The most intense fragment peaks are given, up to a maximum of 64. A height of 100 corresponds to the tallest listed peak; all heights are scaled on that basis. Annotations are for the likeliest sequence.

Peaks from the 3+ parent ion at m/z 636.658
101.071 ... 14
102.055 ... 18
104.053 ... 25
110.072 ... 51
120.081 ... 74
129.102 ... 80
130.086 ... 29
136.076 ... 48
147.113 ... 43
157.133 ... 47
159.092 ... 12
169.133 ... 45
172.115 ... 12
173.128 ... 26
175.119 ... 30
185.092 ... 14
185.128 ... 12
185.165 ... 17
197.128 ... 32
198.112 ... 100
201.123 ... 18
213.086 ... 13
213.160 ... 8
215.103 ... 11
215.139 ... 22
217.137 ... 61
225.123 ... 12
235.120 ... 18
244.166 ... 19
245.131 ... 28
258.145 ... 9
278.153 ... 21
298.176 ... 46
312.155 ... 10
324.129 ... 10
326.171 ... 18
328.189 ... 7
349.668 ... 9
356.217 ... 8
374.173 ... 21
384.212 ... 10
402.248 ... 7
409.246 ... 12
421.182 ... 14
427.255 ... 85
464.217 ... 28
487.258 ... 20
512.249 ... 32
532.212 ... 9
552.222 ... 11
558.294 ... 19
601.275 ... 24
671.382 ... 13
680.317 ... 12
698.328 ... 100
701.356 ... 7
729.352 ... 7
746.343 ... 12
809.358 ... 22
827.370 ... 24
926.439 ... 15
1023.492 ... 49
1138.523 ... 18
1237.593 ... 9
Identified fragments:
147.113	y1 +K
278.153	y2 +M
464.217	y4 +GE
601.275	y5 +H
698.328	y6 +P
349.668	y6++
827.370	y7 +E
926.439	y8 +V
1023.492	y9 +P
512.249	y9++
1138.523	y10 +D
1237.593	y11 +V
185.128	b2 +AL
427.255	b3 +K[Glutaryl]
558.294	b4 +M
671.382	b5 +I
129.102	y1-H2O
130.086	y1-NH3
680.317	y6-H2O
809.358	y7-H2O
409.246	b3-H2O
157.133	a2
169.133	PV-CO internal
185.092	DP-CO internal
185.165	IV-CO internal
197.128	PV internal
213.086	DP internal
213.160	IV internal
215.103	VD internal
217.137	MI-CO internal
235.120	PH internal
245.131	MI internal
312.155	VDP internal
324.129	HGE internal
326.171	PVE internal
328.189	IVD internal
356.217	LK[Glutaryl] internal
374.173	K[Glutaryl]M internal
421.182	EPHG internal
487.258	LK[Glutaryl]M internal
552.222	PHGEM internal
102.055	Imm-E
104.053	Imm-M
110.072	Imm-H
Peptide call: ALK[Glutaryl]MIVDPVEPHGEMK
Reliability: probable, 90%
PTMs: glutarylation on K3 | Matched intensity: 70% | Bonds covered: 13 of 15 | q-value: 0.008 | Protein: Transcription intermediary factor 1-beta (TRIM28, Q13263) | Position in protein: 375-390 | Protein's organism: Homo sapiens | Measured neutral mass: 1906.952 Da

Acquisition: The sample was taken from Homo sapiens. The sample: material: cells; health: clear cell renal cell carcinoma; treatment: anti-PAX8 pull-down. Protease: trypsin. The instrument in this experiment was Q Exactive; ions were fragmented by HCD.